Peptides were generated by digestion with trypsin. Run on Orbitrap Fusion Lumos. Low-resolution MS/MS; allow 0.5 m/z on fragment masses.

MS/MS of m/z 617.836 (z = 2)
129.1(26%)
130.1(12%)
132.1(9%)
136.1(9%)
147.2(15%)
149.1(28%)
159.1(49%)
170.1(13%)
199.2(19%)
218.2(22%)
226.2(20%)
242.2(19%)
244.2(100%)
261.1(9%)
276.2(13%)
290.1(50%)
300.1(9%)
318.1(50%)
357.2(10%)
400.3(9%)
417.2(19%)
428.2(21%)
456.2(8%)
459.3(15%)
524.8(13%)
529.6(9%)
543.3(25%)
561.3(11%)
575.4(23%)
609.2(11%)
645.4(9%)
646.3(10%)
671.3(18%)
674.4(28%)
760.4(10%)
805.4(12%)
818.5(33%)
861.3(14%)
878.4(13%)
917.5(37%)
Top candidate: WMVFKGEIPK, probability 99%
Elemental formula: C60H91N13O13S; Monoisotopic mass: 1233.6580 Da; Backbone bonds with an ion: 8 of 9; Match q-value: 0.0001; Order taken from the database: G6-E7
Ions assigned:
129.1(26%) y1-H2O
130.1(12%) ?
132.1(9%) ?
136.1(9%) ?
147.2(15%) y1
149.1(28%) ?
159.1(49%) ?
170.1(13%) ?
199.2(19%) ?
218.2(22%) ?
226.2(20%) y2-H2O
242.2(19%) ?
244.2(100%) y2
261.1(9%) ?
276.2(13%) ?
290.1(50%) a2
300.1(9%) b2-H2O
318.1(50%) b2
357.2(10%) y3
400.3(9%) ?
417.2(19%) b3
428.2(21%) ?
456.2(8%) ?
459.3(15%) y8^2
524.8(13%) y9^2
529.6(9%) ?
543.3(25%) y5
561.3(11%) ?
575.4(23%) ?
609.2(11%) ?
645.4(9%) ?
646.3(10%) ?
671.3(18%) y6
674.4(28%) b5-H2O
760.4(10%) ?
805.4(12%) ?
818.5(33%) y7
861.3(14%) b7-NH3
878.4(13%) b7
917.5(37%) y8